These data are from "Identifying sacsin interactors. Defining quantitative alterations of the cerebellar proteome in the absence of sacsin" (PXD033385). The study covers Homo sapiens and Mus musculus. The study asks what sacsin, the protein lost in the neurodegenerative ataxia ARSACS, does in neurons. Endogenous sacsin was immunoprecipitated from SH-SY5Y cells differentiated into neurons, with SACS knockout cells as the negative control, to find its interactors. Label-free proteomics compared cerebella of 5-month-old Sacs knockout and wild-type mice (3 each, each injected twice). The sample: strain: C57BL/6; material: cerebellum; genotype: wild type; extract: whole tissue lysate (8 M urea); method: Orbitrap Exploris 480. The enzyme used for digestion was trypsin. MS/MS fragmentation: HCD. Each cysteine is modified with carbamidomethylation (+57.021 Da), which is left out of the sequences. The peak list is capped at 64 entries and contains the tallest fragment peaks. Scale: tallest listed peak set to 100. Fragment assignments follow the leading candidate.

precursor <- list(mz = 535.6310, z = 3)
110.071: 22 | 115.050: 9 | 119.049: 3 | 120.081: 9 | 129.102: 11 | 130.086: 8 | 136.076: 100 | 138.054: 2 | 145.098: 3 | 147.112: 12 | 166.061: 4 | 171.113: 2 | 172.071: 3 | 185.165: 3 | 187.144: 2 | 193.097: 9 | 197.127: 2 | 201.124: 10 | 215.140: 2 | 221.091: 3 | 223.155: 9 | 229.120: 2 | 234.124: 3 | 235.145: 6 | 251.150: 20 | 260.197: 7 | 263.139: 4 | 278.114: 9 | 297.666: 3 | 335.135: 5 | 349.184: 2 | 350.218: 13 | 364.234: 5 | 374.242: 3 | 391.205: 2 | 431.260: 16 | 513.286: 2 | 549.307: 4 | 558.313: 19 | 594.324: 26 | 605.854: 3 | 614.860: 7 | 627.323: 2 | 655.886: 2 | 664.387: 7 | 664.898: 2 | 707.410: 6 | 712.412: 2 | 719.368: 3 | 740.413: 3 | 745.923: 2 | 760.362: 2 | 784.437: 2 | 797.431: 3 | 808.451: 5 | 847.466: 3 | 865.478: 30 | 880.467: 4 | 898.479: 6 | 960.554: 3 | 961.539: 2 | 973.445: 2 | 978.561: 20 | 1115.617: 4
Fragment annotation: 147.112: y1+, 260.197: y2+, 374.242: y3+, 431.260: y4+, 594.324: y5+, 297.666: y5++, 707.410: y6+, 808.451: y7+, 865.478: y8+, 978.561: y9+, 1115.617: y10+, 558.313: y10++, 614.860: y11++, 664.387: y12++, 745.923: y13++, 115.050: b2+, 278.114: b3+, 627.323: b6+, 740.413: b7+, 797.431: b8+, 898.479: b9+, 129.102: y1-H2O+, 130.086: y1-NH3+, 847.466: y8-H2O+, 960.554: y9-H2O+, 961.539: y9-NH3+, 549.307: y10-H2O++, 605.854: y11-H2O++, 880.467: b9-H2O+, 712.412: a7+, 171.113: int(IG), 172.071: int(GN), 187.144: int(TI-CO), 193.097: int(GY-CO), 197.127: int(TI-H2O), 215.140: int(TI), 221.091: int(GY), 223.155: int(LH-CO), 235.145: int(YV-CO), 251.150: int(LH), 263.139: int(YV), 335.135: int(YGN), 350.218: int(VLH), 364.234: int(LHI), 513.286: int(YVLH), 110.071: imm(H), 136.076: imm(Y)
Best hit: GGYVLHIGTIYGNLK
Probability: 99%
Alternative assignments: none found
Formula: C75H117N19O20
Calculated monoisotopic mass: 1603.8722 Da
Error: -0.7 ppm
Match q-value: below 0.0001
From protein: Alanine--tRNA ligase, cytoplasmic (Aars1, Q8BGQ7)
Measured neutral mass: 1603.871 Da